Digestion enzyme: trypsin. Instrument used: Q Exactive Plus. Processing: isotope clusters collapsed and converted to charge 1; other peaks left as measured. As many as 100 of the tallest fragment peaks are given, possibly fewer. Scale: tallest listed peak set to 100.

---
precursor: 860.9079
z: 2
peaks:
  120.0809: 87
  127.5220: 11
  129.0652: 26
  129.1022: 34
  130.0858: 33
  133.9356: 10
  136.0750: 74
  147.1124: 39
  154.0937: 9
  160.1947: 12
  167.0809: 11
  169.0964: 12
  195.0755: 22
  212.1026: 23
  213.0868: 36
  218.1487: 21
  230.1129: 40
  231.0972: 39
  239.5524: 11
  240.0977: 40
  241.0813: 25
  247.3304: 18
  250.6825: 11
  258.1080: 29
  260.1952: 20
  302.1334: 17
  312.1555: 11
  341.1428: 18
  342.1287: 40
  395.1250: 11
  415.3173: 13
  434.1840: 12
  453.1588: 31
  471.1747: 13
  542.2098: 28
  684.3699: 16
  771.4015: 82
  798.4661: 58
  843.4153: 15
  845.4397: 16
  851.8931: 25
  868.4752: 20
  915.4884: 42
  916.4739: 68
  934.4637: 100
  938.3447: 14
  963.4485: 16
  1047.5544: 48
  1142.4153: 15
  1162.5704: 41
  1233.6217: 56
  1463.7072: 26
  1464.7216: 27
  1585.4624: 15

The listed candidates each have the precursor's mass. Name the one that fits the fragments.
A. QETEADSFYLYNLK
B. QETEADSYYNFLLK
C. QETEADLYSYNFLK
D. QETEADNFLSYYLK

QETEADLYSYNFLK, candidate C. A count of matched b and y ions gives 7 for A, 7 for B, 10 for C and 7 for D.

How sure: 0.99
Ions assigned: y1+ at 147.1124 | y2+ at 260.1952 | y5+ at 684.3699 | y6+ at 771.4015 | y7+ at 934.4637 | y8+ at 1047.5544 | y9+ at 1162.5704 | y10+ at 1233.6217 | y12+ at 1463.7072 | b2+ at 258.1080 | y1-H2O+ at 129.1022 | y1-NH3+ at 130.0858 | b2-H2O+ at 240.0977 | b2-NH3+ at 241.0813 | b3-H2O+ at 341.1428 | b3-NH3+ at 342.1287 | b4-NH3+ at 471.1747 | b5-NH3+ at 542.2098 | a2+ at 230.1129 | prec-H2O++ at 851.8931 | ET-H2O internal at 213.0868 | ET internal at 231.0972 | TEA internal at 302.1334 | imm(F) at 120.0809 | imm(Y) at 136.0750 | y12+ isotope at 1464.7216